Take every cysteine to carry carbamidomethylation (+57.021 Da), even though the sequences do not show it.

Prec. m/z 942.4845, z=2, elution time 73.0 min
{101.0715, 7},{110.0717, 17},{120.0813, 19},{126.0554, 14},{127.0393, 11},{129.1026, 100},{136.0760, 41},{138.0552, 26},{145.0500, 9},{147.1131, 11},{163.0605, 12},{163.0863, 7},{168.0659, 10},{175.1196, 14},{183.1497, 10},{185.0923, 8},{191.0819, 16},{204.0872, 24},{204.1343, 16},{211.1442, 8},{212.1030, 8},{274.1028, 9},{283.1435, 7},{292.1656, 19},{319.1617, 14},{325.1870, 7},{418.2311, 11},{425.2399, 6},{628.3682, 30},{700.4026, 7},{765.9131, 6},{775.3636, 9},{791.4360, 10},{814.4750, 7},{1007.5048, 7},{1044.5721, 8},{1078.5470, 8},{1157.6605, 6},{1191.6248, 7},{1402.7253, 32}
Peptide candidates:
1) (+43.01)-FYKPNLASEYPIVDGK (near certain)
Chemical formula: C88H130N20O26 | Calculated monoisotopic mass: 1882.9465 Da | Mass error: +4.2 ppm | Matched intensity: 58% | Bond coverage: 12 of 15 | Protein: Hydroxymethylglutaryl-CoA synthase, mitochondrial (HMGCS2, P54868) | Position in protein: 241-256 | Residues whose order the peaks leave open: P4-N5, S8-E9, P11-I12
Peak identities: {"120.0813": "imm. F", "129.1026": "y(1)-H2O", "136.0760": "imm. Y", "147.1131": "y(1)", "163.0863": "a(1)", "191.0819": "b(1)", "204.1343": "y(2)", "319.1617": "y(3)", "325.1870": "int PNL", "418.2311": "y(4)", "425.2399": "int PIVD", "628.3682": "y(6)", "765.9131": "y(14)++", "791.4360": "y(7)", "1007.5048": "y(9)", "1078.5470": "y(10)", "1191.6248": "y(11)", "1402.7253": "y(13)"}

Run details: Species sampled: Homo sapiens. The sample: material: liver tissue; method: LC-MS/MS, Q Exactive HF. Acquired with HCD fragmentation.